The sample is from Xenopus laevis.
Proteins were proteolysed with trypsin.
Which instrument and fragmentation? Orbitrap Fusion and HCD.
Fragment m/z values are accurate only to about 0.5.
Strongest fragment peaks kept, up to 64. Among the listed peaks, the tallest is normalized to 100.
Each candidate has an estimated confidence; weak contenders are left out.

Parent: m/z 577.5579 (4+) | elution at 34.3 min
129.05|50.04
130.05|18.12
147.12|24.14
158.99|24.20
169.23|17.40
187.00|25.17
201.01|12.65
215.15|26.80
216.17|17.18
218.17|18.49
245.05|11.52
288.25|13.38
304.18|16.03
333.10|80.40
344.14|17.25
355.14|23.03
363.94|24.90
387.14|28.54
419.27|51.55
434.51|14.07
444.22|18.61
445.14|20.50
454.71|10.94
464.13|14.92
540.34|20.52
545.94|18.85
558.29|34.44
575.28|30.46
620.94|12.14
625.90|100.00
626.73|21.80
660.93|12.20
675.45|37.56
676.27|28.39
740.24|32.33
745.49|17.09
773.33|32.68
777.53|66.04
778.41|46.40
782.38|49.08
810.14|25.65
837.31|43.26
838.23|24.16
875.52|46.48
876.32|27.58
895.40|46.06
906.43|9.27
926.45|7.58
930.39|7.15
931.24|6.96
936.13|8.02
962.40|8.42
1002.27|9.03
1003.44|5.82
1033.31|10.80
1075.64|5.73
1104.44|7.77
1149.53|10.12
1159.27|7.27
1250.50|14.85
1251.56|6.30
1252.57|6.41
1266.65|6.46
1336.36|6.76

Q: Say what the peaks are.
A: y1 147.12 | y2 218.17 | y5 2+ 245.05 | y8 773.33 | y9 2+ 444.22 | y10 1002.27 | y11 1149.53 | y11 2+ 575.28 | y12 1250.50 | y12 2+ 625.90 | y13 2+ 675.45 | y15 2+ 777.53 | y17 2+ 875.52 | b2 215.15 | b5 558.29 | y1-H2O 129.05 | b5-H2O 540.34 | a2 187.00 | y12 iso1 1251.56

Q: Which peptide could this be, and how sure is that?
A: LTSKQPVGFVTFDNRAGAEAAK [99%]

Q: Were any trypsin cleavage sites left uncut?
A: 2; cleavage was missed after K4 and R15.

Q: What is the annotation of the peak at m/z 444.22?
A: m/z 444.22 is y9 2+: the last 9 residues (NRAGAEAAK), charge 2+.

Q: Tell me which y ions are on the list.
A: y1, y2, y5, y8, y9, y10, y11, y12, y13, y15 and y17.